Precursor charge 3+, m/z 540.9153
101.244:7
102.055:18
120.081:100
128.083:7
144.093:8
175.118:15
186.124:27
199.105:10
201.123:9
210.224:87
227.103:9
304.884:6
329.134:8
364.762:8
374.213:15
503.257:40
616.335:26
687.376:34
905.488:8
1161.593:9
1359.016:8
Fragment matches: 120.08 [imm. F], 503.26 [y4], 687.38 [y6], 616.34 [y5], 102.06 [imm. E], 175.12 [y1], 374.21 [y3], 199.11 [internal PE-28], 227.10 [internal PE], 905.49 [y8]
Candidates, best first:
1. MDENPEFAAIEQAR (fairly high, 90%)
PTMs: none; Molecular formula: C68H105N19O25S; Monoisotopic mass: 1619.7250 Da; Share of listed intensity explained: 60%; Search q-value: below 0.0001; Source protein: HTH-type transcriptional repressor GbsR (gbsR, P71015); Residues: 1-14

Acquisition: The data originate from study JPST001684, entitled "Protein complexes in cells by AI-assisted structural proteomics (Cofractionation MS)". The biological source of the sample is Bacillus subtilis subsp. subtilis str. 168. The protease here was trypsin. Measured on Q Exactive.